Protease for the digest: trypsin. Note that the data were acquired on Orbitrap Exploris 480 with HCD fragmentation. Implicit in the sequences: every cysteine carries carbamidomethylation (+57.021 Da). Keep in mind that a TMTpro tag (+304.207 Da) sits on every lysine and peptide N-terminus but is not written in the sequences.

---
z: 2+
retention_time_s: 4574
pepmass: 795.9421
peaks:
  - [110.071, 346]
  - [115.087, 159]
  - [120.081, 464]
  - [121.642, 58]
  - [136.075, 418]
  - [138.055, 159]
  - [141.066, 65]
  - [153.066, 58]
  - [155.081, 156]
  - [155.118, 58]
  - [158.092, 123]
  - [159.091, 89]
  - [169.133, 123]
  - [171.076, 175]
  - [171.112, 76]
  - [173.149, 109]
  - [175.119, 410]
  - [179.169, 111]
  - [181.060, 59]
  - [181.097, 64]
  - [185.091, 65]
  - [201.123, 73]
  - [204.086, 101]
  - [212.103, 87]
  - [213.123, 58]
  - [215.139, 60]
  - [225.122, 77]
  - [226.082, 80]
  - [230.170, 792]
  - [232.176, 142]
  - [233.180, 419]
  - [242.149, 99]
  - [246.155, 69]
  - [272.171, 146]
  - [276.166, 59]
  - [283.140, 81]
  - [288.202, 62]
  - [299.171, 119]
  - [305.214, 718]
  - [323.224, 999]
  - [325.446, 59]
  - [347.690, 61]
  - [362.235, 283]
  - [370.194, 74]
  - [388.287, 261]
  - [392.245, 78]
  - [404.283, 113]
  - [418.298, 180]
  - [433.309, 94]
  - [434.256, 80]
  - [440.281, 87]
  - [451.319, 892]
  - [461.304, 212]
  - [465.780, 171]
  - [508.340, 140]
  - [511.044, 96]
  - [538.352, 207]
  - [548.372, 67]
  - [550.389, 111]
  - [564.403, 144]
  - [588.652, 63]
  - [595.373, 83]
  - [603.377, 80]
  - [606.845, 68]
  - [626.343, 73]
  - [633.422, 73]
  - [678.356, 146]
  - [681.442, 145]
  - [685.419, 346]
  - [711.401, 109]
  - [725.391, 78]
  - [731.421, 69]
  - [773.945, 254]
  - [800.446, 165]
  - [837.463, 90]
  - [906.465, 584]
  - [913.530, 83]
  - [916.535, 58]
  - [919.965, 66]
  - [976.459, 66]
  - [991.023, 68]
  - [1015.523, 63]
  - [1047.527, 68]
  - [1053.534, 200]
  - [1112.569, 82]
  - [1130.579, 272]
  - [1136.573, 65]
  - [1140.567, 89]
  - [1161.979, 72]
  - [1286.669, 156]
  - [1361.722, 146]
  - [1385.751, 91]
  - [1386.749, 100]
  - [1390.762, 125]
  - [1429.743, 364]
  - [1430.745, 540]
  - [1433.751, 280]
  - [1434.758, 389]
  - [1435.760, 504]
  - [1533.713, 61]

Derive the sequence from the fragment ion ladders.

Precursor neutral mass is 1589.870 Da (m/z 795.9421, charge state 2+).

The y ions, taken from the C-terminus, build up from water plus a proton (19.018):
y1 451.319: +432.301 = K(+304.21)
y2 538.352: +87.033 = S
y3 685.419: +147.067 = F
y4 800.446: +115.027 = D
y5 913.530: +113.084 = L/I
y7 1130.579: +217.049 = possibly C(+57.02) + G (order not shown)
MH+ minus the last y ion: 460.30 = possibly R, or G + V, after taking off the terminal +304.21 (order not shown)

b series, N-terminal end first, starting from the mass of a proton (1.007):
b1 362.235: +361.228 = G with the terminal +304.21
b2 461.304: +99.069 = V
b4 678.356: +217.052 = possibly C(+57.02) + G (order not shown)
b6 906.465: +228.109 = possibly D + L/I, or E + V, or M + P (order not shown)
b7 1053.534: +147.069 = F
b8 1140.567: +87.033 = S
Subtracting water and the last b ion from MH+: 432.30 = K(+304.21)

These steps get as far as GV[217.052]LDFSK, leaving the gaps open. L = Leu or Ile.

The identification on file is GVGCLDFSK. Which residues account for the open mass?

217.052 Da is GC[Carbamidomethyl], whose residues add up to 217.052.
The peptide's calculated mass is 1589.873 Da.

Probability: 0.99
Labelled peaks: 120.08: immonium F, 305.21: whole tag, 362.24: b1, 433.31: a2, 451.32: y1, 461.30: b2, 538.35: y2, 678.36: b4, 685.42: y3, 800.45: y4, 906.47: b6, 913.53: y5, 1053.53: b7, 1112.57: y7-H2O, 1130.58: y7, 1140.57: b8